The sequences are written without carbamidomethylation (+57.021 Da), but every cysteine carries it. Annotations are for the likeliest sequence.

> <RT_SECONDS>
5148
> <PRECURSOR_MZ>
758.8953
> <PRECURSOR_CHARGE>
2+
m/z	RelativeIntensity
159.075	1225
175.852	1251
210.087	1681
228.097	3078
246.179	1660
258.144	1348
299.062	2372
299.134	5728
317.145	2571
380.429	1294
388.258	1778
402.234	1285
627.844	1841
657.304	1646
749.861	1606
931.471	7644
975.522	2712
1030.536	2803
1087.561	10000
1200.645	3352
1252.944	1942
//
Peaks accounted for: y3 +IQK 388.258 | y8 931.471 | y9 +V 1030.536 | y10 +G 1087.561 | y11 +L 1200.645 | b2 +AS 159.075 | b4 +SA 317.145 | y2-NH3 258.144 | b3-H2O 228.097 | b4-H2O 299.134
Likeliest peptide: ASSALGVGEEEVIQK - probable, 90%
Calculated monoisotopic mass: 1515.7781 Da
Error: -1.3 ppm
Explained intensity: 67%
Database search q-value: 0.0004
Protein's organism: Aquifex aeolicus
Stretches of unproven order: A1-S2, S3-A4, G8-V12, I13-K15

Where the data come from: Taxonomy: Aquifex aeolicus. Experimental condition: strain: VF5; material: cells; medium: SME mineral medium with thiosulfate under H2/CO2; time: late exponential phase; extract: total protein extract (5% SDS), S-Trap digestion. Enzyme used for proteolysis: trypsin. The measurements used Q Exactive as the mass spectrometer and HCD for fragmentation.